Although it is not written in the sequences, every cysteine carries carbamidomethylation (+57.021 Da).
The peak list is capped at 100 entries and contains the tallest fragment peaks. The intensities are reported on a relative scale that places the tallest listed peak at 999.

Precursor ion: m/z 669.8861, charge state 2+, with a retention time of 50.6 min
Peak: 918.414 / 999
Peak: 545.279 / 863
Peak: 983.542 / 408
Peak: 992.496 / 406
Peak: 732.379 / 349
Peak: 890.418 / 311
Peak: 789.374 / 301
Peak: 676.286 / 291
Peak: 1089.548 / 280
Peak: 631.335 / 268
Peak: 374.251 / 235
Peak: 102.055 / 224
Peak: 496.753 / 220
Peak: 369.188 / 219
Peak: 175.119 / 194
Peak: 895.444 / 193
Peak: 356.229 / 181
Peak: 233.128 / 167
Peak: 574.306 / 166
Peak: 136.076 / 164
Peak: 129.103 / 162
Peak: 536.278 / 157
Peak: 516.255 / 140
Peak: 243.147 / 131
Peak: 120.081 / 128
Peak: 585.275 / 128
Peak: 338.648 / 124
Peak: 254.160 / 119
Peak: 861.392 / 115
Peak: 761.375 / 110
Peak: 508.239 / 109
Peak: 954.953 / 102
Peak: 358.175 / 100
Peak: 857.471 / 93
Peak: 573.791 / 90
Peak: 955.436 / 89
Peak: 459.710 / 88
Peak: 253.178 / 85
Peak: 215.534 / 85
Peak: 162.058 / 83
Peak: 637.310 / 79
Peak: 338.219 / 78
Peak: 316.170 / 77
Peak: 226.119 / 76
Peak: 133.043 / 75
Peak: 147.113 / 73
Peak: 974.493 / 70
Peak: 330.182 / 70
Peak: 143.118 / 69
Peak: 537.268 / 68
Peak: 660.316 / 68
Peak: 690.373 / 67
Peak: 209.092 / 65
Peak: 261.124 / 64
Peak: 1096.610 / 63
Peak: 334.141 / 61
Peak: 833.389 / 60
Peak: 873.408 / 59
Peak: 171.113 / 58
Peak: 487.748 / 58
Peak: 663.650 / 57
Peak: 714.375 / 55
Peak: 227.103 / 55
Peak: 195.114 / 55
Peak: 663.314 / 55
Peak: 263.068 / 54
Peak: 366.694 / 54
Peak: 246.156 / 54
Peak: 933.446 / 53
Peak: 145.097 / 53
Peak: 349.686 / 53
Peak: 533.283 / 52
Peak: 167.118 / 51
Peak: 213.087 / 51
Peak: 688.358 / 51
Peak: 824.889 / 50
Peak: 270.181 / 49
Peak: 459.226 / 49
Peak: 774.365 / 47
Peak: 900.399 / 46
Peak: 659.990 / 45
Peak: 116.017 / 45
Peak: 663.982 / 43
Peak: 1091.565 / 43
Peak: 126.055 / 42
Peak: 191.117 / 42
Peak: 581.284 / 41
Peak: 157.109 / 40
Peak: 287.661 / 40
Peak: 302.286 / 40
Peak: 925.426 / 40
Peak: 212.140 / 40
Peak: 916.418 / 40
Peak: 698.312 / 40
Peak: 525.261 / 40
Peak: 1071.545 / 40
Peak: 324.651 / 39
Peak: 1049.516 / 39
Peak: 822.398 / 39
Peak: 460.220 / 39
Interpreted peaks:
175.119  y1 +R
983.542  y8
243.147  b2 +NK
356.229  b3 +L
157.109  y1-H2O
226.119  b2-NH3
338.219  b3-H2O
Peptide: NKLPVLAQWNR
Est. probability: 90%
Modifications: none | Calculated monoisotopic mass: 1337.7568 Da | Intensity explained: 9% | Bond coverage: 3 of 10 | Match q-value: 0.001 | Source protein: Ubiquitin conjugating enzyme (Esi_0026_0130, D8LJN5) | Protein positions: 104-114 | Protein's organism: Ectocarpus siliculosus | Residues whose order the peaks leave open: N1-K2, P4-N10

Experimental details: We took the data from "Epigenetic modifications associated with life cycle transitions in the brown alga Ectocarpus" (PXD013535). Sample: Ectocarpus siliculosus. Peptides were produced with trypsin as the protease. Fragmentation was carried out by HCD, with Q Exactive HF-X as the instrument.